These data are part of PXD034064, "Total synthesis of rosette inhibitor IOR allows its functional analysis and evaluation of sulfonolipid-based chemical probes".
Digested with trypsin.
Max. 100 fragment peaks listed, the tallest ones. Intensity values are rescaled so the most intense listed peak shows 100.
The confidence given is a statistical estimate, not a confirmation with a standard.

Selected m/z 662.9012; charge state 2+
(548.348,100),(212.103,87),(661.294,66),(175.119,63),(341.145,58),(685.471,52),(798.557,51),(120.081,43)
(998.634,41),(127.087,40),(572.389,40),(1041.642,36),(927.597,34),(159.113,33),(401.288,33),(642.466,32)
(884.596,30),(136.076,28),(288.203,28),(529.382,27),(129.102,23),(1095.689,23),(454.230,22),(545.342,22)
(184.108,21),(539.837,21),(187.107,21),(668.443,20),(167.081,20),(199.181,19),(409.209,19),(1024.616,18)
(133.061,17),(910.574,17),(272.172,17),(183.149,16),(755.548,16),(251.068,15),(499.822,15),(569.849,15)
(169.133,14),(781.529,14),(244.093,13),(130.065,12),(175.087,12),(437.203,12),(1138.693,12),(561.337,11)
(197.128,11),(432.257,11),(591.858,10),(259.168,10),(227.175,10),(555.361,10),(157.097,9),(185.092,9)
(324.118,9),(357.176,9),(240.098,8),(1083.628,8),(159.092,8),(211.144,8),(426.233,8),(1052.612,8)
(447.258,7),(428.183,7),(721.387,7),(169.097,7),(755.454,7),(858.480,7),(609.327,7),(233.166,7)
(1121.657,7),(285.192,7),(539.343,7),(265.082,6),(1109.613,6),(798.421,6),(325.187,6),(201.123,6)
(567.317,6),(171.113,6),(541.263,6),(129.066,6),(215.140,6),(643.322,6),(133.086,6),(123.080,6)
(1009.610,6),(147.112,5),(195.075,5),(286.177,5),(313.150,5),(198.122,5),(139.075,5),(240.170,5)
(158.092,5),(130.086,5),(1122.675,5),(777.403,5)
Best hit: VSPNELLK[Carbamyl]IIR
Assignment confidence: probable, 90%
Close rivals: none close
Monoisotopic mass: 1323.7874 Da
Precursor mass error: +0.3 ppm
Matched intensity: 35%
Bond coverage: 9 of 10
Protein: S-adenosylmethionine synthase (PTSG_09638, F2ULK1)
Residues: 333-343
Observed mass: 1323.788 Da
Stretches of unproven order: V1-S2
Explained peaks: 175.119: y1, 341.145: internal PNE, 685.471: y5, 798.557: y6, 572.389: y4, 1041.642: y8, 927.597: y7, 159.113: a2, 401.288: y3, 288.203: y2, 454.230: internal PNEL, 187.107: b2, 668.443: y5-NH3, 1024.616: y8-NH3, 910.574: y7-NH3, 569.849: y9++, 781.529: y6-NH3, 1138.693: y9, 561.337: y9-NH3++, 555.361: y4-NH3, 357.176: internal NEL, 169.097: b2-H2O, 1121.657: y9-NH3, 567.317: internal PNELL, 158.092: y1-NH3